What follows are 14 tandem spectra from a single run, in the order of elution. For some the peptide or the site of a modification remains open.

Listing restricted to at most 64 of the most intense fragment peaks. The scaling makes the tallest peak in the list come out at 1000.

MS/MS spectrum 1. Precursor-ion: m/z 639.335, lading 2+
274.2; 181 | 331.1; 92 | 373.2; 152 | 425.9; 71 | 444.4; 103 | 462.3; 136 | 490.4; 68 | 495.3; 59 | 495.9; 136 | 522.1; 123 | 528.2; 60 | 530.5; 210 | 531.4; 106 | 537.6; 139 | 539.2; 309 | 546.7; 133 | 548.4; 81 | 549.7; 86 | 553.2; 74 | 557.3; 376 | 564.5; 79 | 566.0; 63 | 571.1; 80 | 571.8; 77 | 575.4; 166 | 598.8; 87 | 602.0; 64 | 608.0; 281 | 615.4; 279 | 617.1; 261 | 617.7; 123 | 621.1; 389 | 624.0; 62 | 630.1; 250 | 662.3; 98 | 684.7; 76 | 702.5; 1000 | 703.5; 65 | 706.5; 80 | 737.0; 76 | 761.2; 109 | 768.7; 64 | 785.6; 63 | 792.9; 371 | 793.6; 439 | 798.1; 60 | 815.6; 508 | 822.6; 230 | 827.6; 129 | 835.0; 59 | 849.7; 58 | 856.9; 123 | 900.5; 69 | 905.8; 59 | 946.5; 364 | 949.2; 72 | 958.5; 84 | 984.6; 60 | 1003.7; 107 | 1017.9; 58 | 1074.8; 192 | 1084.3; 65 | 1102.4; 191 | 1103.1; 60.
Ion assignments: y2 +VR (274.2), y3 +V (373.2), y5 +NQ (615.4), y6 +S (702.5), y7 +L (815.6), y8 +M (946.5), y10 +GA (1074.8), b4 (331.1), b5 +M (462.3), b6 +L (575.4), b7 +S (662.3), b10 +NQV (1003.7), b5-H2O (444.4), b6-H2O (557.3), precursor-H2O 2+ (630.1), y6 isotope (703.5)
Ranked matches: {"TTGAMLSNQVVR selected as M+1": "99%"}
Calculated mass: 1275.6605 Da; Cleavages seen: 7 of 11

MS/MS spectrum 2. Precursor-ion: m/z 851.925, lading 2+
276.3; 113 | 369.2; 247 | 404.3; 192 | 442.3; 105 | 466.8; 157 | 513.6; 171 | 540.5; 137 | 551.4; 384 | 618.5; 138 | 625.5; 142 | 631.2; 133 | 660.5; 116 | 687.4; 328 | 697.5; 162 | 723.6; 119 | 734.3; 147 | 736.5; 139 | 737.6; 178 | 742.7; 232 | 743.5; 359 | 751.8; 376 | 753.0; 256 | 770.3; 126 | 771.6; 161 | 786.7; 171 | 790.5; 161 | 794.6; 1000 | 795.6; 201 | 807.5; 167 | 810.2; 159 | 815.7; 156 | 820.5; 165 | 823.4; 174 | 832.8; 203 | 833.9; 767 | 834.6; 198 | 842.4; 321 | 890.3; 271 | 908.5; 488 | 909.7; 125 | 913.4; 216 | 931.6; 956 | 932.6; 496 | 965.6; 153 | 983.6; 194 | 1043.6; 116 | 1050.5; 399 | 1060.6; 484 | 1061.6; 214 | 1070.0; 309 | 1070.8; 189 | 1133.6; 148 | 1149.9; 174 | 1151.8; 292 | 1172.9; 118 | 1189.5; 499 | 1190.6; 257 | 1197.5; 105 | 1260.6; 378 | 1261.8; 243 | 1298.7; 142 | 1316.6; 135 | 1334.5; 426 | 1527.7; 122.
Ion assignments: y2 +TR (276.3), y3 +Q (404.3), y4 +F (551.4), y5 +W (737.6), y6 +G (794.6), y7 +H (931.6), y8 +E (1060.6), y9 +E (1189.5), y10 +A (1260.6), y10 2+ (631.2), y11 2+ +L (687.4), y12 2+ +E (751.8), b4 (442.3), b5 +A (513.6), b7 +EE (771.6), b8 +H (908.5), b9 +G (965.6), b10 +W (1151.8), b11 +F (1298.7), b13 +QT (1527.7), y8-NH3 (1043.6), b6-NH3 (625.5), b10-H2O (1133.6), precursor-H2O 2+ (842.4), y6 isotope (795.6), y7 isotope (932.6), y8 isotope (1061.6), y9 isotope (1190.6), y10 isotope (1261.8)
Ranked matches: {"AKELAEEHGWFQTR selected as M+1": "99%"}
Calculated mass: 1700.8271 Da; Cleavages seen: 12 of 13

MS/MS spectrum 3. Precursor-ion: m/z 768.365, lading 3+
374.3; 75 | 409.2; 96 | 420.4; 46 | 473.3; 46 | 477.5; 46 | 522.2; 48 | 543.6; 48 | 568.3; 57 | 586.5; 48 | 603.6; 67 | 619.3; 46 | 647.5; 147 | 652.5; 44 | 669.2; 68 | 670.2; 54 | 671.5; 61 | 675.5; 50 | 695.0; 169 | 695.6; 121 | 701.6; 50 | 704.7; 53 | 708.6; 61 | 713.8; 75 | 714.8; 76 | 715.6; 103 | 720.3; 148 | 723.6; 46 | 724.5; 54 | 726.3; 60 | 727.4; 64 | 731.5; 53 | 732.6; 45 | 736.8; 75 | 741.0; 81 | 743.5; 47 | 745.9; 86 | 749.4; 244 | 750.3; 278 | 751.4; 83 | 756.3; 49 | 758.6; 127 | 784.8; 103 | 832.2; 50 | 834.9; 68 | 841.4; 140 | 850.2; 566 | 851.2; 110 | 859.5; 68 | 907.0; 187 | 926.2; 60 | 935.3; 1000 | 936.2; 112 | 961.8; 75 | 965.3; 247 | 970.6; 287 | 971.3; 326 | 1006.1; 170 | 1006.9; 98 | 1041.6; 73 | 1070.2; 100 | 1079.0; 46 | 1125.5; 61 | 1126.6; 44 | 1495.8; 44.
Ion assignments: y4 (374.3), y8 2+ (420.4), y13 2+ (720.3), y14 2+ +E (784.8), y15 2+ +M (850.2), y16 2+ +I (907.0), y17 2+ +G (935.3), y18 2+ +A (971.3), y20 3+ +AA (695.0), b11 (1125.5), b13 2+ +SH (675.5), b16 2+ +N[Deamidated]PR (859.5), b21 2+ (1079.0), y6-H2O (568.3), y15-H2O 2+ (841.4), b6-H2O (473.3), b10 or b18 2+ (965.3), b21-H2O 2+ or y21 2+ (1070.2), b11 isotope (1126.6)
Ranked matches: {"YGAAAGIMETC[Carbamidomethyl]SHN[Deamidated]PRPDGGIK": "70%", "YGAAAGIMETC[Carbamidomethyl]SHNPRPDGGIK selected as M+1": "15%"}

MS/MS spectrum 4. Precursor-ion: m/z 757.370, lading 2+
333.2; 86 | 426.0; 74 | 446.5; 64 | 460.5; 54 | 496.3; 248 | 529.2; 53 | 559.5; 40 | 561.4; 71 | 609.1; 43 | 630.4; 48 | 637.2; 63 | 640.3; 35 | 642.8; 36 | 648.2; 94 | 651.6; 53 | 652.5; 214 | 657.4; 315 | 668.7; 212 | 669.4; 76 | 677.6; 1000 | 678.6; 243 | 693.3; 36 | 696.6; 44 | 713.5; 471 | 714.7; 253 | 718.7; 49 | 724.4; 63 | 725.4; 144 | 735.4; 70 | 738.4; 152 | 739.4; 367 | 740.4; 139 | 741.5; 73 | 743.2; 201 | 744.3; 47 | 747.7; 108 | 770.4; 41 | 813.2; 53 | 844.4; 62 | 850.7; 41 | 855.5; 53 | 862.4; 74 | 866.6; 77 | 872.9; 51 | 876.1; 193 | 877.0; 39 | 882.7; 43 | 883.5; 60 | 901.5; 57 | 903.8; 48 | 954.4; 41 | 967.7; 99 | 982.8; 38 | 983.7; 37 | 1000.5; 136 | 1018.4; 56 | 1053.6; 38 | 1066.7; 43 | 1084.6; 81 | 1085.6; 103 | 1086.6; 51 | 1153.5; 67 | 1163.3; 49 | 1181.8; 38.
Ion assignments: y3 +TGR (333.2), y4 +L (446.5), y6 +DY (724.4), y7 +M (855.5), y9 +TQ (1084.6), y12 2+ +PTA (677.6), b7 (657.4), y12-H2O 2+ (668.7), b7-NH3 (640.3), b8-H2O (770.4), precursor-H2O 2+ (747.7)
Ranked matches: {"SAPTATQMDYLTGR selected as M+2": "99%"}
Calculated mass: 1510.7086 Da; Cleavages seen: 6 of 13

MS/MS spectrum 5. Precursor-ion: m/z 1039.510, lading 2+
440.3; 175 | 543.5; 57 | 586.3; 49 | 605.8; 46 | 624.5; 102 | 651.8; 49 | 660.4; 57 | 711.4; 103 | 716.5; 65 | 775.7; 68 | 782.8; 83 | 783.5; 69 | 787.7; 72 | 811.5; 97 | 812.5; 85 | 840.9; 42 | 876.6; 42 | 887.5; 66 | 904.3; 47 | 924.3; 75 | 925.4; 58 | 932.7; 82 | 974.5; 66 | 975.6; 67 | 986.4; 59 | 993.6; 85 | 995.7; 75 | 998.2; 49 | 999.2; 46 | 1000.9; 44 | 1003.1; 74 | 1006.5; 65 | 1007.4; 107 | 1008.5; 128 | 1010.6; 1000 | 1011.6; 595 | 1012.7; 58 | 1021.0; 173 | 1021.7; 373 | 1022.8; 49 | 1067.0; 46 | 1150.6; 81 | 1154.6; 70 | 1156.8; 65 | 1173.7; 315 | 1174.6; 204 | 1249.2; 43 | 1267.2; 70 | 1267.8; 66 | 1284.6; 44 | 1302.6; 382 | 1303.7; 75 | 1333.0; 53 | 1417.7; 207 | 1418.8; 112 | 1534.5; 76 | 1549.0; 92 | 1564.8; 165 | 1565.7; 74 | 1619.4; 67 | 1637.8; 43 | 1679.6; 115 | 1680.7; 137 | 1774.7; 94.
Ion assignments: y3 +HQR (440.3), y5 +AI (624.5), y6 +S (711.4), y7 +T (812.5), y9 +PT (1010.6), y10 +Y (1173.7), y11 +E (1302.6), y11 2+ (651.8), y12 +D (1417.7), y13 +F (1564.8), y13 2+ (782.8), y14 +D (1679.6), y16 2+ +AI (932.7), b6 (660.4), b8 +DE (904.3), b15 (1637.8), y9-NH3 (993.6), y11-H2O (1284.6), b8-NH3 (887.5), a8 (876.6), y9 isotope (1011.6), y10 isotope (1174.6), y11 isotope (1303.7), y12 isotope (1418.8), y13 isotope (1565.7), y14 isotope (1680.7)
Ranked matches: {"VNAIDFDEYPTTSAIHQR selected as M+1": "99%"}
Calculated mass: 2075.9912 Da; Cleavages seen: 11 of 17

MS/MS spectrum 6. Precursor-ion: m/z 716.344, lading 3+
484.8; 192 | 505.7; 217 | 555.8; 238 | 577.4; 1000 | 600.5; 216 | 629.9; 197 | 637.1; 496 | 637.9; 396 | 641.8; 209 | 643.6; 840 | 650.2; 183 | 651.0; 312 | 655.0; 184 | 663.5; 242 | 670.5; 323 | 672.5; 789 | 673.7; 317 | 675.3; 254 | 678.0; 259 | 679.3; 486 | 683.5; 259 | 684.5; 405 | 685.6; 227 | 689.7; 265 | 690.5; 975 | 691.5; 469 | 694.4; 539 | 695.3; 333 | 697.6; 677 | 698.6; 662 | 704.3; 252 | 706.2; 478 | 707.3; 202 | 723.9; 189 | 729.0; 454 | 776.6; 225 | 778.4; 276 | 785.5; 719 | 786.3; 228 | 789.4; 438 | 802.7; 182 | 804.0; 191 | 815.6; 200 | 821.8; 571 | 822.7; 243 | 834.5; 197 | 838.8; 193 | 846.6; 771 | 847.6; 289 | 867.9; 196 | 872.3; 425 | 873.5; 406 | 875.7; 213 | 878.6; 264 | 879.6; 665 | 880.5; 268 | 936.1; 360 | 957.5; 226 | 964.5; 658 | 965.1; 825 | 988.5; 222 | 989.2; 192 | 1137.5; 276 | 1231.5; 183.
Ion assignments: y5 (577.4), y6 +L (690.5), y7 +V (789.4), y8 +G (846.6), y18 2+ (988.5), b11 (1137.5), b12 2+ +Y (651.0), b13 2+ +G (679.3), b14 2+ +V (729.0), b15 2+ +L (785.5), b15-H2O 2+ (776.6), y6 isotope (691.5), y8 isotope (847.6)
Ranked matches: {"LGDQTAVHEADYGVLPDMSK selected as M+1": "90%"}
Calculated mass: 2145.0048 Da; Cleavages seen: 6 of 19

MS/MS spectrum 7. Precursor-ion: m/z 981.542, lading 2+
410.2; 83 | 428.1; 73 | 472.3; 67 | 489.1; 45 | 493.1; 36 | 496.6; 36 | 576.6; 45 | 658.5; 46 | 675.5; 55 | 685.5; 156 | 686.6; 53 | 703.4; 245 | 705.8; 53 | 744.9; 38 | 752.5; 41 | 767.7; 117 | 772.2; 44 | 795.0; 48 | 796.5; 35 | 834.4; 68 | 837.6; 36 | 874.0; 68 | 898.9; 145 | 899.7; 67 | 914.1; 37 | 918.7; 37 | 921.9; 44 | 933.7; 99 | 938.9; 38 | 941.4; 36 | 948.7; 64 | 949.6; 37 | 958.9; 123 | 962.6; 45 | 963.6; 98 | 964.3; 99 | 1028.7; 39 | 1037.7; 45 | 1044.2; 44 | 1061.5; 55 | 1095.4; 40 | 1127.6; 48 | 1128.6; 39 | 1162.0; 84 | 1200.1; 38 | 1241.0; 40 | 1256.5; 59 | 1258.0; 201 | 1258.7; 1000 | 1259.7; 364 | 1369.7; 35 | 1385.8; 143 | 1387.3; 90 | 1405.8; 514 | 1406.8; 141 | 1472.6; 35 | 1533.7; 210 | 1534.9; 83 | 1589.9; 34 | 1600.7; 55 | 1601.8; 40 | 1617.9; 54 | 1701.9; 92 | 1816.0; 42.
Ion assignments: y7 (834.4), y8 +V (933.7), y11 +PVE (1258.7), y12 +F (1405.8), y13 +K (1533.7), y13 2+ (767.7), y16 2+ +GGV (874.0), b7 (703.4), b10 +PVE (1028.7), b11 +V (1127.6), b13 +EE (1385.8), b15 +SQ (1600.7), b16 +T (1701.9), y4-NH3 (472.3), b5-H2O (410.2), b7-H2O (685.5), a7 (675.5), b7-H2O isotope (686.6), b11 isotope (1128.6), y11 isotope (1259.7), y12 isotope (1406.8), y13 isotope (1534.9), b15 isotope (1601.8)
Ranked matches: {"TLGGVKFPVEVEESQTIK selected as M+1": "99%"}
Calculated mass: 1960.0517 Da; Cleavages seen: 9 of 17

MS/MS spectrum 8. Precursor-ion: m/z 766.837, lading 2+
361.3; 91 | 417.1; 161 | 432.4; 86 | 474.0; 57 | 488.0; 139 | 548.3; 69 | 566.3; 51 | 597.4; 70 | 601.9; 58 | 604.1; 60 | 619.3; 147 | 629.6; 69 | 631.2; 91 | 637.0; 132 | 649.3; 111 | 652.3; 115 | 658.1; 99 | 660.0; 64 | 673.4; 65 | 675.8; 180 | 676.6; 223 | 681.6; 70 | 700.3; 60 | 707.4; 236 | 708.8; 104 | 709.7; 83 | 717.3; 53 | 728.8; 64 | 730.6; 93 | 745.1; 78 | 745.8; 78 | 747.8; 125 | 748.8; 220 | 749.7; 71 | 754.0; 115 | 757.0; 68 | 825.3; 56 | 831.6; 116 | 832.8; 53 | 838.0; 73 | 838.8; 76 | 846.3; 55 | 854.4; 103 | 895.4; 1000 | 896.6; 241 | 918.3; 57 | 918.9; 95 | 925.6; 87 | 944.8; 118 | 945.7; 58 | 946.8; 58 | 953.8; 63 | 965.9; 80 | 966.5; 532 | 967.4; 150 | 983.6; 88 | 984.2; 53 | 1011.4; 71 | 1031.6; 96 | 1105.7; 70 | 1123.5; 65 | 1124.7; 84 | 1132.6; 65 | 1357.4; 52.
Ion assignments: y3 +SVR (361.3), y4 +A (432.4), y6 +C[Carbamidomethyl]D (707.4), y8 +GM (895.4), y9 +A (966.5), y12 2+ +MSL (649.3), b5 (566.3), b8 +AGM (825.3), y13-H2O 2+ (675.8), b5-H2O (548.3), b6-H2O (619.3), y8 isotope (896.6)
Ranked matches: {"YAMSLAGMC[Carbamidomethyl]DASVR selected as M+1": "99%"}
Calculated mass: 1530.6629 Da; Cleavages seen: 6 of 13

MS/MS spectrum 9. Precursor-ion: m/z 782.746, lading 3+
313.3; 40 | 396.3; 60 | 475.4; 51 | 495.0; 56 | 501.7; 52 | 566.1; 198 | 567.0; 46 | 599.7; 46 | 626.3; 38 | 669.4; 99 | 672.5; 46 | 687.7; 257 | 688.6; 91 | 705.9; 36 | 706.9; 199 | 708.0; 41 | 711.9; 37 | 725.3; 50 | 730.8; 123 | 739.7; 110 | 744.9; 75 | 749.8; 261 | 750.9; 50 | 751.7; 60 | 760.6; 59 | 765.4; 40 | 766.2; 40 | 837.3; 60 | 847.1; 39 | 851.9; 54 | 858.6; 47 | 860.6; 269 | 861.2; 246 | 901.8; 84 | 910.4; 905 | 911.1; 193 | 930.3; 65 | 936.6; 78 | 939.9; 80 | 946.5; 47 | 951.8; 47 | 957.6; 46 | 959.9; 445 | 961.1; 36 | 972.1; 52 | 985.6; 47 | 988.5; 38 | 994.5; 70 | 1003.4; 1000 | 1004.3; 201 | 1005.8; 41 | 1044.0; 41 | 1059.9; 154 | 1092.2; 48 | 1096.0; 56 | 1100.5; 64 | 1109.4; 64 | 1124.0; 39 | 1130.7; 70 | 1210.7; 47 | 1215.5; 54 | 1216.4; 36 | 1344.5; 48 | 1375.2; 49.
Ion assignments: y7 (860.6), y12 2+ (687.7), y15 2+ +C[Carbamidomethyl]AD (861.2), y16 2+ +V (910.4), y17 2+ +V (959.9), y18 2+ +S (1003.4), y18 3+ (669.4), y19 2+ +L (1059.9), y20 3+ +A (730.8), y21 2+ +G (1124.0), y21 3+ (749.8), b7 (626.3), b12 (1215.5), b20 2+ (1044.0), y9-NH3 (985.6), y16-H2O 2+ or y16-NH3 2+ (901.8), b12 isotope (1216.4)
Ranked matches: {"VGALSVVC[Carbamidomethyl]ADKDEAARVESQ[Deamidated]LK": "60%", "VGALSVVC[Carbamidomethyl]ADKDEAARVESQLK selected as M+1": "30%"}

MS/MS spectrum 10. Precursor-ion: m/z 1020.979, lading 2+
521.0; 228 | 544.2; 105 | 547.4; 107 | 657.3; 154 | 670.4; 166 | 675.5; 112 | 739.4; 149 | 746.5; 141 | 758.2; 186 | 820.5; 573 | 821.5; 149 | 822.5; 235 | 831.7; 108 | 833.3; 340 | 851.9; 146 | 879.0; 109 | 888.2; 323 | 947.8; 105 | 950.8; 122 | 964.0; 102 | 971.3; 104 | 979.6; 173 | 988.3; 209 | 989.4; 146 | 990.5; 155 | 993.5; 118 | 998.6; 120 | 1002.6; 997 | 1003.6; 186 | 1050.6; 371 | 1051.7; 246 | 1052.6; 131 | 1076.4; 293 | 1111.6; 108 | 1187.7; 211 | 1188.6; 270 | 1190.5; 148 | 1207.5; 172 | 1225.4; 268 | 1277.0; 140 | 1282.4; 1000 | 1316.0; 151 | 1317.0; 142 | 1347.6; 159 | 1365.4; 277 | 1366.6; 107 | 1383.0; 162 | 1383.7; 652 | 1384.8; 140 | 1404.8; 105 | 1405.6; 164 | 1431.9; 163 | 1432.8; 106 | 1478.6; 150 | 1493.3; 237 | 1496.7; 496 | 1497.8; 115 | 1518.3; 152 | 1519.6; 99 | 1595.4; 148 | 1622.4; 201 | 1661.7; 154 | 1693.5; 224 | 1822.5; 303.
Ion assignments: y8 (833.3), y11 +NM[Oxidation]M (1225.4), y12 +G (1282.4), y13 +T (1383.7), y14 +L (1496.7), y15 +V (1595.4), b5 (544.2), b6 +L (657.3), b7 +T (758.2), b10 +GNM[Oxidation] (1076.4), b11 +M (1207.5), b13 +SA (1365.4), b15 +QE (1622.4), b16 +A (1693.5), b17 +E (1822.5), y14-H2O (1478.6), b11-NH3 (1190.5), y5 or y10-H2O 2+ (547.4), b13 isotope (1366.6), y13 isotope (1384.8), y14 isotope (1497.8)
Ranked matches: {"AMELVLTGNM[Oxidation]MSAQEAEAK selected as M+1": "95%"}
Calculated mass: 2038.9373 Da; Cleavages seen: 11 of 18

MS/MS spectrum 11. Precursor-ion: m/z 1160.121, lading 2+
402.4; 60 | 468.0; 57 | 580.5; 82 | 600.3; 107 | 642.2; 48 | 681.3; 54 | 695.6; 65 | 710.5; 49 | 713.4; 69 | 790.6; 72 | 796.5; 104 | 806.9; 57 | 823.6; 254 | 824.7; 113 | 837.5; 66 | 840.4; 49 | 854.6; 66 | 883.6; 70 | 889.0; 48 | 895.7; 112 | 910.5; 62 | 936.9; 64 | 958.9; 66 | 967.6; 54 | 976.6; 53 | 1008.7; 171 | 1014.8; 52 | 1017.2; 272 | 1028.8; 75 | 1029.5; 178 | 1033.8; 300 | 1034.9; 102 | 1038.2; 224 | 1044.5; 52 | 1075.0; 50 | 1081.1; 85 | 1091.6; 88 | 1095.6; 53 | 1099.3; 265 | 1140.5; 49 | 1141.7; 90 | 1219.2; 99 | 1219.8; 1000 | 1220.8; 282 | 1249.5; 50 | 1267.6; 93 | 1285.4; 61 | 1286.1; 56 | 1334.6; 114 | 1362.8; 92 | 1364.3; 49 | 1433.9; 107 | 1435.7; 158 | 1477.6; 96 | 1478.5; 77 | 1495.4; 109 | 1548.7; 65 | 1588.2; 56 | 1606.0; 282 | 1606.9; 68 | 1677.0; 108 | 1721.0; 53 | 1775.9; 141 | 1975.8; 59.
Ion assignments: y7 (823.6), y9 +PL (1033.8), y11 +GE (1219.8), y12 +D (1334.6), y13 +T (1435.7), y15 +GL (1606.0), y16 +A (1677.0), y17 +V (1775.9), y19 2+ +QE (1017.2), b6 (642.2), b7 +A (713.4), b9 +GL (883.6), b11 +TD (1099.3), b19 (1975.8), b20 2+ +V (1038.2), b10-NH3 (967.6), b13-H2O (1267.6), b15-H2O (1477.6), y7 isotope (824.7), y9 isotope (1034.9), y11 isotope (1220.8), b15-H2O isotope (1478.5), y15 isotope (1606.9)
Ranked matches: {"IGDQEVAGLTDGEPLPNRLVPK selected as M+1": "99%"}
Calculated mass: 2317.2278 Da; Cleavages seen: 11 of 21

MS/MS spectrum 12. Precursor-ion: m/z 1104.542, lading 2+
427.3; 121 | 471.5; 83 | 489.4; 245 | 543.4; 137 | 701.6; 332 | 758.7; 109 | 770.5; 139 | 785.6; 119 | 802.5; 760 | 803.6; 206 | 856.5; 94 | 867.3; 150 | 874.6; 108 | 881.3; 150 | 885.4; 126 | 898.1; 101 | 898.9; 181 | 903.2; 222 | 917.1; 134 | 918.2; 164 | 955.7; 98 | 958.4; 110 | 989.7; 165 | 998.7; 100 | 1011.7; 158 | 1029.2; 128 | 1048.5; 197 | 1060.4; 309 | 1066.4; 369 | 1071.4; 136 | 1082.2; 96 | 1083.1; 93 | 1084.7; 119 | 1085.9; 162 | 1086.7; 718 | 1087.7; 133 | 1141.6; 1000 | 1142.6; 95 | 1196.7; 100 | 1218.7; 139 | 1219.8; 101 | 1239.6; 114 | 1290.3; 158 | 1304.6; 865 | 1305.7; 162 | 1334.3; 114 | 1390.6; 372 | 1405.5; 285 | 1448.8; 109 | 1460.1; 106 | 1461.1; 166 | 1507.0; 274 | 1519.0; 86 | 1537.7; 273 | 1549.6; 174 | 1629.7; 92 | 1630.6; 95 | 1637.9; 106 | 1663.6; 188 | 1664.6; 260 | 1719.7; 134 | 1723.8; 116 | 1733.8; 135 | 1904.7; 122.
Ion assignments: y5 (489.4), y7 +PD (701.6), y8 +T (802.5), y11 +DWD (1218.7), y13 +GD (1390.6), y14 +F (1537.7), y16 +SV (1723.8), b8 (874.6), b9 +D (989.7), b13 (1507.0), b8-H2O (856.5), a5 or y10-H2O 2+ (543.4), b10-H2O or y10-NH3 (1086.7), y8 isotope (803.6), y11 isotope (1219.8)
Ranked matches: {"LKELSVFGDDWDTPDGTGVR selected as M+1": "90%"}
Calculated mass: 2206.0542 Da; Cleavages seen: 8 of 19

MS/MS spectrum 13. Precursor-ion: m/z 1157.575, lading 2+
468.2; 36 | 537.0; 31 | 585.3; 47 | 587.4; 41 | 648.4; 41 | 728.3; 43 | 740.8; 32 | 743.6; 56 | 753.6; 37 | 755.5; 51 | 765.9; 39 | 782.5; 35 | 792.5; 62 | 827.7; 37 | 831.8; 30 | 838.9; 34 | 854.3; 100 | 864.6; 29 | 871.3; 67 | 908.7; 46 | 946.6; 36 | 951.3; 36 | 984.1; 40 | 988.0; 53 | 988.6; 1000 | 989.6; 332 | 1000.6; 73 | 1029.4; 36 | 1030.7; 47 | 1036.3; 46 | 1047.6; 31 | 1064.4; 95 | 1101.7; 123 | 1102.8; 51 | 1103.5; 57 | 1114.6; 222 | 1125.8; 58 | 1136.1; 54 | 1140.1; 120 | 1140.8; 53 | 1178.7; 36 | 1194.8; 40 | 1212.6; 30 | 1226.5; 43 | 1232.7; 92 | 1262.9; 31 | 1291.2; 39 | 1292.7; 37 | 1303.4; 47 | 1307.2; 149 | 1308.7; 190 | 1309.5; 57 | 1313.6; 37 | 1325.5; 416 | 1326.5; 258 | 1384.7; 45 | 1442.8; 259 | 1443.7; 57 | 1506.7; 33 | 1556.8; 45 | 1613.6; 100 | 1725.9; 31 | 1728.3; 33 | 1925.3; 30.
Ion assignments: y7 (792.5), y9 +PV (988.6), y10 +I (1101.7), y11 +M (1232.7), y13 +PI (1442.8), y14 +N (1556.8), y15 +G (1613.6), b6 (587.4), b9 +LGN (871.3), b12 +PIM (1212.6), b13 +I (1325.5), b9-NH3 (854.3), b11-NH3 (1064.4), b12-H2O (1194.8), b13-NH3 (1308.7), y9 isotope (989.6), y10 isotope (1102.8), b13-NH3 isotope (1309.5), b13 isotope (1326.5), y13 isotope (1443.7)
Ranked matches: {"GSNVNDLGNPIMIPVGEC[Carbamidomethyl]TLGR selected as M+1": "90%"}
Calculated mass: 2312.1253 Da; Cleavages seen: 8 of 21

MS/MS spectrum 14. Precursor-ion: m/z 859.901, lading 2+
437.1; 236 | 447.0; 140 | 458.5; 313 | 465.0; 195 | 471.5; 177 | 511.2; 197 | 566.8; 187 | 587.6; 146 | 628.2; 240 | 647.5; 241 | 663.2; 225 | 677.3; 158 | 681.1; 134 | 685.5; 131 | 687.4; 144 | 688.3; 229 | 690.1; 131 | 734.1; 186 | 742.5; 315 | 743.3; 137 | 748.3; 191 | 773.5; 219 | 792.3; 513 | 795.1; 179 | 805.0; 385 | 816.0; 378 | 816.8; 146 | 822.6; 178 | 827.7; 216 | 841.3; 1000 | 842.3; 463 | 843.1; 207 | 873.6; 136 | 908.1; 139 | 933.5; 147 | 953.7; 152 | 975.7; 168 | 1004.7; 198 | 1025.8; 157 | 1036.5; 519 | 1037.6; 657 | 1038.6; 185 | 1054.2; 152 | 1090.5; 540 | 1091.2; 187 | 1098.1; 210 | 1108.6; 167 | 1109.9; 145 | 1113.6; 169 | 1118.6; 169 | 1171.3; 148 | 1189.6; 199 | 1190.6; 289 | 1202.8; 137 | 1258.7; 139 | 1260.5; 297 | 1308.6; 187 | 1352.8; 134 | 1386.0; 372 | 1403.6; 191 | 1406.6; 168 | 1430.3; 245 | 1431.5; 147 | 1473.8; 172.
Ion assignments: y4 (458.5), y9 (1090.5), y10 +V (1189.6), y11 +Y (1352.8), y12 2+ +M (742.5), y13 2+ +F (816.0), b5 (628.2), b6 +D (743.3), b10 (1260.5), b4-H2O (511.2)
Ranked matches: {"SFMYVDDC[Carbamidomethyl]IEGILR selected as M+1": "99%"}
Calculated mass: 1716.7851 Da; Cleavages seen: 7 of 13

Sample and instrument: The study examines how salt (NaCl) concentration in the growth medium affects squalene metabolism in the thraustochytrid Thraustochytrium sp. ATCC 26185. Cells grown at 0 and 5 g/L NaCl were harvested at the point of highest specific squalene productivity and compared by fractionated proteomics. The peptides result from digestion with trypsin. Peptide fragmentation: CID. MS2 resolution: low (0.5 m/z tolerance).